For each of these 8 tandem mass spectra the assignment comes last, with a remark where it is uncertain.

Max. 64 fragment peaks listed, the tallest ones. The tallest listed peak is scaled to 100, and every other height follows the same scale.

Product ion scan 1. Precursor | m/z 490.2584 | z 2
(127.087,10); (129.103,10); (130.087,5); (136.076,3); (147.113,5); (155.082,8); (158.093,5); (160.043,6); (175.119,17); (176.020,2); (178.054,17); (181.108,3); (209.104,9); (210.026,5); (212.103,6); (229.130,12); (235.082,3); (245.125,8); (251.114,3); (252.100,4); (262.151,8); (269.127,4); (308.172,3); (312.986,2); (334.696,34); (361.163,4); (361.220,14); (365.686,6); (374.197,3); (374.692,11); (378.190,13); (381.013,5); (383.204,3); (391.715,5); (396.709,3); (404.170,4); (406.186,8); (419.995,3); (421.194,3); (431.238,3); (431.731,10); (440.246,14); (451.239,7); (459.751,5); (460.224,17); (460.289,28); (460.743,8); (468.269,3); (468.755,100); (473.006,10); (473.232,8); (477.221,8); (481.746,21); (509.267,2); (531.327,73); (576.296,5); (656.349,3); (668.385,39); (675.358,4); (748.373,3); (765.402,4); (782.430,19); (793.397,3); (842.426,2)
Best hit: (+43.01)-GPNHAVVSR (strong)
Modifications: carbamylation on the N-terminus
Calculated monoisotopic mass: 978.4995 Da
Backbone bonds with an ion: 8 of 8
Measured neutral mass: 978.502 Da
Identified fragments:
(127.087,10) ?; (129.103,10) ?; (130.087,5) ?; (136.076,3) ?; (147.113,5) ?; (155.082,8) ?; (158.093,5) y1-NH3; (160.043,6) ?; (175.119,17) y1; (176.020,2) ?; (178.054,17) ?; (181.108,3) int HA-CO; (209.104,9) int HA; (210.026,5) ?; (212.103,6) int PN; (229.130,12) ?; (235.082,3) ?; (245.125,8) y2-NH3; (251.114,3) ?; (252.100,4) ?; (262.151,8) y2; (269.127,4) ?; (308.172,3) int HAV; (312.986,2) ?; (334.696,34) y6²⁺; (361.163,4) ?; (361.220,14) y3; (365.686,6) ?; (374.197,3) ?; (374.692,11) ?; (378.190,13) ?; (381.013,5) ?; (383.204,3) y7-NH3²⁺; (391.715,5) y7²⁺; (396.709,3) ?; (404.170,4) ?; (406.186,8) ?; (419.995,3) ?; (421.194,3) ?; (431.238,3) y8-H2O²⁺; (431.731,10) y8-NH3²⁺; (440.246,14) y8²⁺; (451.239,7) ?; (459.751,5) ?; (460.224,17) ?; (460.289,28) y4; (460.743,8) ?; (468.269,3) ?; (468.755,100) ?; (473.006,10) ?; (473.232,8) ?; (477.221,8) ?; (481.746,21) parent-NH3²⁺; (509.267,2) ?; (531.327,73) y5; (576.296,5) ?; (656.349,3) ?; (668.385,39) y6; (675.358,4) ?; (748.373,3) ?; (765.402,4) y7-NH3; (782.430,19) y7; (793.397,3) ?; (842.426,2) ?

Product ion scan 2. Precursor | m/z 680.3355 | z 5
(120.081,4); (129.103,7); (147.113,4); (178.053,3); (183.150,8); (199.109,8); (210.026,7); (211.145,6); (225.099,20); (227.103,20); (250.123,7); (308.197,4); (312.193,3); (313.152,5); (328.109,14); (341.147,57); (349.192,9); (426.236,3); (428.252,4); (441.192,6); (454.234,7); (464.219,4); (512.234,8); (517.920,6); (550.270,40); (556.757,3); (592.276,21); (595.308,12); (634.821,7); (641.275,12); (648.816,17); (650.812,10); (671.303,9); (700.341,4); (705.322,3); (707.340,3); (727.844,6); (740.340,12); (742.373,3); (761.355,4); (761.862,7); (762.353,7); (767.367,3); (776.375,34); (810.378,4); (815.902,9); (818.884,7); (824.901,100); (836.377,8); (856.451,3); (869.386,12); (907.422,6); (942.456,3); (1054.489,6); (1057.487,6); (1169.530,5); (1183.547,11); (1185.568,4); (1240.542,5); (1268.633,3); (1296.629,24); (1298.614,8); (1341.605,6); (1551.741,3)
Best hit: SHCIAEVEKDAIPENLPPLTADFAEDKDVCK (very strong)
Modifications: none
Calculated monoisotopic mass: 3396.6218 Da
Backbone bonds with an ion: 26 of 30
Measured neutral mass: 3396.641 Da
Identified fragments:
(120.081,4) Imm-F; (129.103,7) y1-H2O; (147.113,4) y1; (178.053,3) ?; (183.150,8) int IP-CO; (199.109,8) int PE-CO; (210.026,7) ?; (211.145,6) int IP; (225.099,20) b2; (227.103,20) int PE; (250.123,7) y2; (308.197,4) int LPP; (312.193,3) int PLT; (313.152,5) ?; (328.109,14) b3; (341.147,57) int PEN; (349.192,9) y3; (426.236,3) ?; (428.252,4) int KDAI; (441.192,6) b4; (454.234,7) int IPEN; (464.219,4) y4; (512.234,8) b5; (517.920,6) y14³⁺; (550.270,40) y15³⁺; (556.757,3) b10²⁺; (592.276,21) b11²⁺; (595.308,12) int PPLTAD; (634.821,7) ?; (641.275,12) b6; (648.816,17) b12²⁺; (650.812,10) ?; (671.303,9) y12²⁺; (700.341,4) ?; (705.322,3) ?; (707.340,3) y6; (727.844,6) y13²⁺; (740.340,12) b7; (742.373,3) ?; (761.355,4) ?; (761.862,7) b14²⁺; (762.353,7) ?; (767.367,3) y14-H2O²⁺; (776.375,34) y14²⁺; (810.378,4) b15-NH3²⁺; (815.902,9) y15-H2O²⁺; (818.884,7) b15²⁺; (824.901,100) y15²⁺; (836.377,8) y7; (856.451,3) ?; (869.386,12) b8; (907.422,6) y8; (942.456,3) ?; (1054.489,6) y9; (1057.487,6) ?; (1169.530,5) y10; (1183.547,11) b11; (1185.568,4) ?; (1240.542,5) y11; (1268.633,3) a12; (1296.629,24) b12; (1298.614,8) ?; (1341.605,6) y12; (1551.741,3) y14

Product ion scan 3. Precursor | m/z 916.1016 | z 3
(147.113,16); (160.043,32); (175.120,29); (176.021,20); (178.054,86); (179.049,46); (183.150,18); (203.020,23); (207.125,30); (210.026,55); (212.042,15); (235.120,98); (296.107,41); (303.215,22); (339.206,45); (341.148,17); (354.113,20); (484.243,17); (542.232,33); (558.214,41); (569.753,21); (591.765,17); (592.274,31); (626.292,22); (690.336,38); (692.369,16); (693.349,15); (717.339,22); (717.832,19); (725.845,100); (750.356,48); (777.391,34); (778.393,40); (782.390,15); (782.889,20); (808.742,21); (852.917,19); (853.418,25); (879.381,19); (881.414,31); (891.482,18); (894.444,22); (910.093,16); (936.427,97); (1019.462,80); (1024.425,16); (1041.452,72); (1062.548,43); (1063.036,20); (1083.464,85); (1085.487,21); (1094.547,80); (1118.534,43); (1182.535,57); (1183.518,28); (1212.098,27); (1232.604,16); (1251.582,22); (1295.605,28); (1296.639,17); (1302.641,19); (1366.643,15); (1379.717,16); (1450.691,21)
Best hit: C(+57.02)YPHPGSELPLQALVM(+15.99)GEGTC(+57.02)EKR selected as M+1 (very strong)
Modifications: carbamidomethylation on C1, oxidation on M16 and carbamidomethylation on C21
Calculated monoisotopic mass: 2744.2720 Da
Backbone bonds with an ion: 12 of 23
Measured neutral mass: 2745.283 Da (M+1 peak)
Identified fragments:
(147.113,16) ?; (160.043,32) ?; (175.120,29) y1; (176.021,20) ?; (178.054,86) ?; (179.049,46) ?; (183.150,18) ?; (203.020,23) ?; (207.125,30) int PH-CO; (210.026,55) ?; (212.042,15) ?; (235.120,98) int PH; (296.107,41) a2; (303.215,22) y2; (339.206,45) int PLQ; (341.148,17) ?; (354.113,20) ?; (484.243,17) int PGSEL; (542.232,33) y9²⁺; (558.214,41) b4; (569.753,21) b10²⁺; (591.765,17) y10²⁺; (592.274,31) ?; (626.292,22) b11²⁺; (690.336,38) b12²⁺; (692.369,16) ?; (693.349,15) ?; (717.339,22) b13-NH3²⁺; (717.832,19) ?; (725.845,100) b13²⁺; (750.356,48) y6; (777.391,34) ?; (778.393,40) ?; (782.390,15) b14²⁺; (782.889,20) b14²⁺ M+1; (808.742,21) ?; (852.917,19) y15²⁺; (853.418,25) y15²⁺ M+1; (879.381,19) ?; (881.414,31) ?; (891.482,18) ?; (894.444,22) ?; (910.093,16) parent-NH3³⁺; (936.427,97) y8; (1019.462,80) y9-CH4SO; (1024.425,16) ?; (1041.452,72) b9; (1062.548,43) y20-CH4SO²⁺; (1063.036,20) ?; (1083.464,85) y9; (1085.487,21) ?; (1094.547,80) y20²⁺; (1118.534,43) y10-CH4SO; (1182.535,57) y10; (1183.518,28) ?; (1212.098,27) ?; (1232.604,16) ?; (1251.582,22) b11; (1295.605,28) y11; (1296.639,17) ?; (1302.641,19) ?; (1366.643,15) y12; (1379.717,16) ?; (1450.691,21) b13

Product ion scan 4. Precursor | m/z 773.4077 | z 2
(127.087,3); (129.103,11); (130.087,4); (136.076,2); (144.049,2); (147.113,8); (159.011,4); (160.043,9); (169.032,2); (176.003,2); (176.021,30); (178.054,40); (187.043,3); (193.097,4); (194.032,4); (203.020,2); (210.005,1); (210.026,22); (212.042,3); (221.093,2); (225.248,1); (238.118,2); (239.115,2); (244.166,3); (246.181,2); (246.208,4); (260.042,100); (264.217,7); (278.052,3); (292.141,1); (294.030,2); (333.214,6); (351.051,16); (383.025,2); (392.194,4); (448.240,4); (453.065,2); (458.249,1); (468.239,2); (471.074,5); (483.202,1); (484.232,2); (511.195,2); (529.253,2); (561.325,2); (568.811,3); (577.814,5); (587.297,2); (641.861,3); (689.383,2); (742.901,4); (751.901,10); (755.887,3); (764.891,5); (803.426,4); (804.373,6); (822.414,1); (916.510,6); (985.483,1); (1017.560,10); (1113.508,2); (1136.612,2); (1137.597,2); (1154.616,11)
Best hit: (+43.01)-GYKHTLNQIDSVK (strong) or GYK(+43.01)HTLNQIDSVK (very weak)
Modifications: carbamylation on the N-terminus
Calculated monoisotopic mass: 1544.7947 Da
Backbone bonds with an ion: 11 of 12
Measured neutral mass: 1544.801 Da
Identified fragments for the leading candidate:
(127.087,3) ?; (129.103,11) y1-H2O; (130.087,4) y1-NH3; (136.076,2) Imm-Y; (144.049,2) ?; (147.113,8) y1; (159.011,4) ?; (160.043,9) ?; (169.032,2) ?; (176.003,2) ?; (176.021,30) ?; (178.054,40) ?; (187.043,3) ?; (193.097,4) ?; (194.032,4) ?; (203.020,2) ?; (210.005,1) ?; (210.026,22) ?; (212.042,3) ?; (221.093,2) ?; (225.248,1) ?; (238.118,2) ?; (239.115,2) ?; (244.166,3) ?; (246.181,2) y2; (246.208,4) ?; (260.042,100) ?; (264.217,7) ?; (278.052,3) ?; (292.141,1) ?; (294.030,2) ?; (333.214,6) y3; (351.051,16) ?; (383.025,2) ?; (392.194,4) b3; (448.240,4) y4; (453.065,2) ?; (458.249,1) ?; (468.239,2) ?; (471.074,5) ?; (483.202,1) ?; (484.232,2) ?; (511.195,2) ?; (529.253,2) b4; (561.325,2) y5; (568.811,3) y10-H2O²⁺; (577.814,5) y10²⁺; (587.297,2) ?; (641.861,3) y11²⁺; (689.383,2) y6; (742.901,4) ?; (751.901,10) ?; (755.887,3) ?; (764.891,5) parent-NH3²⁺; (803.426,4) y7; (804.373,6) ?; (822.414,1) ?; (916.510,6) y8; (985.483,1) b8; (1017.560,10) y9; (1113.508,2) ?; (1136.612,2) y10-H2O; (1137.597,2) y10-NH3; (1154.616,11) y10

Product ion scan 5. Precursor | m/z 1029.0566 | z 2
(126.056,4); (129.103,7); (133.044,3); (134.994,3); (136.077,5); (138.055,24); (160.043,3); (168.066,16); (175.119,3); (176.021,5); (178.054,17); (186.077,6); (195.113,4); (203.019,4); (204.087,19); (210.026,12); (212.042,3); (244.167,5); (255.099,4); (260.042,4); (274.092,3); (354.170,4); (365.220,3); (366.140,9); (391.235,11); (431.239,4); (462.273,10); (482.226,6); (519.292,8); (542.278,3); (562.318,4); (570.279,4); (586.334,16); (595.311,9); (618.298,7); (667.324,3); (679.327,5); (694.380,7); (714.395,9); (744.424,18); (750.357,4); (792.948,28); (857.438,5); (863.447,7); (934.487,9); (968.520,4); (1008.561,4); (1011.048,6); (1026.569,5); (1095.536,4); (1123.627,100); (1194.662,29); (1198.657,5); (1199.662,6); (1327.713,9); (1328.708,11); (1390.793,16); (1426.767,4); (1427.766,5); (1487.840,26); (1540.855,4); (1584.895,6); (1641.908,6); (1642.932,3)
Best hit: LAAC(+57.02)GPPPVAPP(+15.99)AAVAAVAGGAR (very weak)
Measured neutral mass: 2056.099 Da
Identified fragments:
(126.056,4) ?; (129.103,7) ?; (133.044,3) Imm-C(cam); (134.994,3) ?; (136.077,5) ?; (138.055,24) ?; (160.043,3) ?; (168.066,16) ?; (175.119,3) y1; (176.021,5) ?; (178.054,17) ?; (186.077,6) ?; (195.113,4) int PP; (203.019,4) ?; (204.087,19) ?; (210.026,12) ?; (212.042,3) ?; (244.167,5) ?; (255.099,4) ?; (260.042,4) ?; (274.092,3) ?; (354.170,4) ?; (365.220,3) int PPVA; (366.140,9) ?; (391.235,11) int PPPV; (431.239,4) y5; (462.273,10) int PPPVA; (482.226,6) ?; (519.292,8) ?; (542.278,3) a6; (562.318,4) y13²⁺; (570.279,4) b6; (586.334,16) ?; (595.311,9) ?; (618.298,7) ?; (667.324,3) b7; (679.327,5) ?; (694.380,7) ?; (714.395,9) ?; (744.424,18) y17²⁺; (750.357,4) ?; (792.948,28) y18²⁺; (857.438,5) ?; (863.447,7) b9; (934.487,9) b10; (968.520,4) ?; (1008.561,4) ?; (1011.048,6) ?; (1026.569,5) y12; (1095.536,4) ?; (1123.627,100) y13; (1194.662,29) y14; (1198.657,5) ?; (1199.662,6) ?; (1327.713,9) ?; (1328.708,11) ?; (1390.793,16) y16; (1426.767,4) ?; (1427.766,5) ?; (1487.840,26) y17; (1540.855,4) ?; (1584.895,6) y18; (1641.908,6) y19; (1642.932,3) ?

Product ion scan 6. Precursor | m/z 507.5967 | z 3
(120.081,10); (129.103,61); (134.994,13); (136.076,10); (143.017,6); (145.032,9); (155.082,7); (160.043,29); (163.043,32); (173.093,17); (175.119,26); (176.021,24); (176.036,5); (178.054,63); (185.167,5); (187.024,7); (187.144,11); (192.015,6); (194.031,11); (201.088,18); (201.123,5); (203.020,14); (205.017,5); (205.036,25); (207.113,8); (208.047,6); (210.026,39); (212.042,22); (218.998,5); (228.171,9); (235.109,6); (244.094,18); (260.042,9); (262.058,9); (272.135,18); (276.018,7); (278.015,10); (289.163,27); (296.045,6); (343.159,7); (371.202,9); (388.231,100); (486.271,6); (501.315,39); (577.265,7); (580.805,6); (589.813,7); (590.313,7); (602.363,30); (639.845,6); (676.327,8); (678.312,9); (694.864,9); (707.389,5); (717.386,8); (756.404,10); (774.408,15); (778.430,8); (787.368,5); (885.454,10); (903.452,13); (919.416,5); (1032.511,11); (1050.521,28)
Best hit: (+43.01)-AEVKFEGDTLVNR (strong)
Modifications: carbamylation on the N-terminus
Calculated monoisotopic mass: 1519.7631 Da
Backbone bonds with an ion: 11 of 12
Measured neutral mass: 1519.768 Da
Identified fragments:
(120.081,10) Imm-F; (129.103,61) ?; (134.994,13) ?; (136.076,10) ?; (143.017,6) ?; (145.032,9) ?; (155.082,7) ?; (160.043,29) ?; (163.043,32) ?; (173.093,17) ?; (175.119,26) y1; (176.021,24) ?; (176.036,5) ?; (178.054,63) ?; (185.167,5) ?; (187.024,7) ?; (187.144,11) ?; (192.015,6) ?; (194.031,11) ?; (201.088,18) ?; (201.123,5) ?; (203.020,14) ?; (205.017,5) ?; (205.036,25) ?; (207.113,8) ?; (208.047,6) ?; (210.026,39) ?; (212.042,22) ?; (218.998,5) ?; (228.171,9) int VK; (235.109,6) ?; (244.094,18) b2; (260.042,9) ?; (262.058,9) ?; (272.135,18) y2-NH3; (276.018,7) ?; (278.015,10) ?; (289.163,27) y2; (296.045,6) ?; (343.159,7) b3; (371.202,9) y3-NH3; (388.231,100) y3; (486.271,6) ?; (501.315,39) y4; (577.265,7) ?; (580.805,6) y10-H2O²⁺; (589.813,7) y10²⁺; (590.313,7) y10²⁺ M+1; (602.363,30) y5; (639.845,6) ?; (676.327,8) ?; (678.312,9) ?; (694.864,9) y12-H2O²⁺; (707.389,5) ?; (717.386,8) y6; (756.404,10) y7-H2O; (774.408,15) y7; (778.430,8) ?; (787.368,5) b7-NH3; (885.454,10) y8-H2O; (903.452,13) y8; (919.416,5) b8; (1032.511,11) y9-H2O; (1050.521,28) y9

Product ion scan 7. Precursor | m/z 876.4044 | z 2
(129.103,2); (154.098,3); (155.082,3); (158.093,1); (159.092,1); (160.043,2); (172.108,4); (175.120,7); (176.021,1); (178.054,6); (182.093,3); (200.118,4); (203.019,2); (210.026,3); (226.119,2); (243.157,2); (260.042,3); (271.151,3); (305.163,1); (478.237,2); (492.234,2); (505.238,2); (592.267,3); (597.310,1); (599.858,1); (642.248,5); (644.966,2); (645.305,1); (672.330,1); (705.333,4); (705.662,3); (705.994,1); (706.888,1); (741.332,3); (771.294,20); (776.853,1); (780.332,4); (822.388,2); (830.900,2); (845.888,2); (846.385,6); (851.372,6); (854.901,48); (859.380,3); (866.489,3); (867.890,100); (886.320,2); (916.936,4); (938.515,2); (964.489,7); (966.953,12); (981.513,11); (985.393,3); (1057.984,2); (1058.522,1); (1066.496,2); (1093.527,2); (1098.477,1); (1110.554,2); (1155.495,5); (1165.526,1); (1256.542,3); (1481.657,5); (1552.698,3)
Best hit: (+43.01)-RAPQTGIVDEC(+57.02)C(+57.02)FR (strong)
Modifications: carbamylation on the N-terminus, carbamidomethylation on C11 and carbamidomethylation on C12
Calculated monoisotopic mass: 1750.7879 Da
Backbone bonds with an ion: 10 of 13
Measured neutral mass: 1750.794 Da
Identified fragments:
(129.103,2) ?; (154.098,3) ?; (155.082,3) ?; (158.093,1) y1-NH3; (159.092,1) ?; (160.043,2) ?; (172.108,4) ?; (175.120,7) y1; (176.021,1) ?; (178.054,6) ?; (182.093,3) ?; (200.118,4) b1; (203.019,2) ?; (210.026,3) ?; (226.119,2) int PQ; (243.157,2) a2; (260.042,3) ?; (271.151,3) b2; (305.163,1) y2-NH3; (478.237,2) ?; (492.234,2) ?; (505.238,2) ?; (592.267,3) ?; (597.310,1) b5; (599.858,1) ?; (642.248,5) y4; (644.966,2) ?; (645.305,1) ?; (672.330,1) ?; (705.333,4) ?; (705.662,3) ?; (705.994,1) ?; (706.888,1) ?; (741.332,3) y12²⁺; (771.294,20) y5; (776.853,1) y13²⁺; (780.332,4) b13-H2O²⁺; (822.388,2) ?; (830.900,2) ?; (845.888,2) ?; (846.385,6) ?; (851.372,6) ?; (854.901,48) ?; (859.380,3) ?; (866.489,3) b8; (867.890,100) parent-NH3²⁺; (886.320,2) y6; (916.936,4) ?; (938.515,2) ?; (964.489,7) b9-NH3; (966.953,12) ?; (981.513,11) b9; (985.393,3) y7; (1057.984,2) ?; (1058.522,1) ?; (1066.496,2) ?; (1093.527,2) b10-NH3; (1098.477,1) y8; (1110.554,2) b10; (1155.495,5) y9; (1165.526,1) ?; (1256.542,3) y10; (1481.657,5) y12; (1552.698,3) y13

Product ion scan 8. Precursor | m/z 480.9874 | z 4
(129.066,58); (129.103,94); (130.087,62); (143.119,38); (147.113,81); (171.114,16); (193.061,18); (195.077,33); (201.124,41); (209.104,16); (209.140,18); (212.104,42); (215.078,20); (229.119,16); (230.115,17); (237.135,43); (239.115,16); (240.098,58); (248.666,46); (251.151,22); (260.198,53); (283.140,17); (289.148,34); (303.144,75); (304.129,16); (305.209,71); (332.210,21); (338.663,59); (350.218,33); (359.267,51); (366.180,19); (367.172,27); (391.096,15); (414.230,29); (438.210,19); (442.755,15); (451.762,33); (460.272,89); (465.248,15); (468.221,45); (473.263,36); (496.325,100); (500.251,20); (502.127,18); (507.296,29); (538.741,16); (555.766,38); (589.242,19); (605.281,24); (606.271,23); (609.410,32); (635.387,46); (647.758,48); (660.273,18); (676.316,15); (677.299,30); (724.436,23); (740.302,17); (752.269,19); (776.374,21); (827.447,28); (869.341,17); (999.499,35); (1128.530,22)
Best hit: QQTQHAVEGDCDIHVLK (very strong)
Modifications: none
Calculated monoisotopic mass: 1919.9160 Da
Backbone bonds with an ion: 9 of 16
Measured neutral mass: 1919.920 Da
Identified fragments:
(129.066,58) ?; (129.103,94) y1-H2O; (130.087,62) y1-NH3; (143.119,38) int AV-CO; (147.113,81) y1; (171.114,16) int AV; (193.061,18) ?; (195.077,33) ?; (201.124,41) int VE-CO; (209.104,16) int HA; (209.140,18) int HV-CO; (212.104,42) int QT-H2O; (215.078,20) ?; (229.119,16) int VE; (230.115,17) int QT; (237.135,43) int HV; (239.115,16) b2-H2O; (240.098,58) b2-NH3; (248.666,46) y4²⁺; (251.151,22) int IH; (260.198,53) y2; (283.140,17) ?; (289.148,34) ?; (303.144,75) b5-H2O²⁺; (304.129,16) ?; (305.209,71) y5²⁺; (332.210,21) ?; (338.663,59) b6-H2O²⁺; (350.218,33) int IHV; (359.267,51) y3; (366.180,19) int DIH; (367.172,27) int TQH; (391.096,15) ?; (414.230,29) y7²⁺; (438.210,19) int TQHA; (442.755,15) ?; (451.762,33) ?; (460.272,89) ?; (465.248,15) int DIHV; (468.221,45) b4-H2O; (473.263,36) ?; (496.325,100) y4; (500.251,20) y9²⁺; (502.127,18) ?; (507.296,29) ?; (538.741,16) b10-H2O²⁺; (555.766,38) y10-H2O²⁺; (589.242,19) ?; (605.281,24) b5-H2O; (606.271,23) ?; (609.410,32) y5; (635.387,46) ?; (647.758,48) b12-H2O²⁺; (660.273,18) ?; (676.316,15) b6-H2O; (677.299,30) b6-NH3; (724.436,23) y6; (740.302,17) ?; (752.269,19) ?; (776.374,21) b7-NH3; (827.447,28) y7; (869.341,17) ?; (999.499,35) y9; (1128.530,22) y10

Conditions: The sample analysed here came from Homo sapiens. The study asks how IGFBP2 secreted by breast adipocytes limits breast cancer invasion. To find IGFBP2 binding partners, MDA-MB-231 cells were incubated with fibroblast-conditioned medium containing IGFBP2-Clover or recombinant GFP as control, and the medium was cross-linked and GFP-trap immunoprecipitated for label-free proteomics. Conditions of this sample: material: conditioned medium; extract: GFP-trap immunoprecipitation after DTBP cross-linking. Proteins were cut into peptides with trypsin. Acquired on Q Exactive HF with HCD.